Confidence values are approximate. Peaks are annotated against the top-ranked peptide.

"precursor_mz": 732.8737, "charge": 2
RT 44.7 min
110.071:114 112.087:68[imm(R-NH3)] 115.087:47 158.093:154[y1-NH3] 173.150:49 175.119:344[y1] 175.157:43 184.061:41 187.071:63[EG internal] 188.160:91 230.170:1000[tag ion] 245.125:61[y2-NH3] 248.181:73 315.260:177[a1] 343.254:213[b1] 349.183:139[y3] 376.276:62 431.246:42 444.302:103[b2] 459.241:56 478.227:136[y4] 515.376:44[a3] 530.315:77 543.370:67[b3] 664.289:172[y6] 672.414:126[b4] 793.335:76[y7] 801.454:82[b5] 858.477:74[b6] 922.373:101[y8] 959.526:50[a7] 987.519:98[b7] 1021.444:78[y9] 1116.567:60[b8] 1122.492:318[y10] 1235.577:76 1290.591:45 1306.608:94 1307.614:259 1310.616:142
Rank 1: (tmt)-ITVEEGEESSR (99%)
PTMs: a TMT 6/10/11-plex tag on the N-terminus
Chemical formula: C57[13C]4H102N15[15N]O25
Matched intensity: 74%
Bonds covered: 9 of 10
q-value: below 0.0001
Species: Homo sapiens
Neutral mass: 1463.733 Da
Order taken from the database: none

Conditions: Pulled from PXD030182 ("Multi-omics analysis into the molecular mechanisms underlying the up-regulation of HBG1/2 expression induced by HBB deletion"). The origin of the sample is Homo sapiens. FASP trypsin digestion, 6-plex TMT labelling, HPLC peptide fractionation, TiO2 phosphopeptide enrichment; nano-LC (EASY-nLC 1000) C18 gradient with formic acid/acetonitrile, Orbitrap Exploris 480, DDA top-15 HCD. Recorded for this sample: strain: HUDEP2; material: cells; mixed conditions: wild type and HBB knockout. Proteolysis: trypsin. The fragments were produced by HCD.